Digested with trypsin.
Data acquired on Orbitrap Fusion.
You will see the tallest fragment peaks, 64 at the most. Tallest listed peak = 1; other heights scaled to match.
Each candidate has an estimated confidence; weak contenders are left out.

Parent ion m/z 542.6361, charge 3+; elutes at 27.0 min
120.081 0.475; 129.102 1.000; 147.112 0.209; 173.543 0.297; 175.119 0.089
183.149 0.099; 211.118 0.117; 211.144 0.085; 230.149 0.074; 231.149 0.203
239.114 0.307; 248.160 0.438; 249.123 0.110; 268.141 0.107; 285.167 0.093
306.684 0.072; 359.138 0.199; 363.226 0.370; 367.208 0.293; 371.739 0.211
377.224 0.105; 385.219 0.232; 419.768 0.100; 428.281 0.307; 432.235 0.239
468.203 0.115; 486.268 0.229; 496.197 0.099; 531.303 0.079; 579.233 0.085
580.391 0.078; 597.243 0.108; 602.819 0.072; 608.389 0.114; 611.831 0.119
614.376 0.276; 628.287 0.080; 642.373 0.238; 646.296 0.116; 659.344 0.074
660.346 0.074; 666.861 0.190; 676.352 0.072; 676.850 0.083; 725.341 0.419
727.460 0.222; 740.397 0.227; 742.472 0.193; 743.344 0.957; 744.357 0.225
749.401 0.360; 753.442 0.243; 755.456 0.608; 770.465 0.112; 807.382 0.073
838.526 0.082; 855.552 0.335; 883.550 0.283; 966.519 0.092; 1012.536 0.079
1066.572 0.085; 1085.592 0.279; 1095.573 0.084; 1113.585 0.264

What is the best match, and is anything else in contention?
KFQRPLLPC(cam)THTK - secure

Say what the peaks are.
immonium F at 120.081, y1-H2O at 129.102, y1 at 147.112, y2-H2O at 230.149, y2 at 248.160, internal PC(cam)T at 359.138, y3-H2O at 367.208, b6-NH3++ at 377.224, y3 at 385.219, internal FQR at 432.235, y4 at 486.268, internal PC(cam)TH at 496.197, internal PC(cam)THT at 597.243, y5-H2O at 628.287, y5 at 646.296, y11-H2O++ at 666.861, y6-H2O at 725.341, b12++ at 740.397, a6 at 742.472, y6 at 743.344, y12++ at 749.401, b6-NH3 at 753.442, b6 at 770.465, a7 at 855.552, b7 at 883.550, y9 at 1066.572

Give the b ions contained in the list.
b6, b7 and b12.

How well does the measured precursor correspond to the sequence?
Error -0.4 ppm vs. calculated m/z 542.6363.

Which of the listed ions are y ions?
y1, y2, y3, y4, y5, y6, y9 and y12.

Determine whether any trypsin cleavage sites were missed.
Yes: after K1 (1 in all).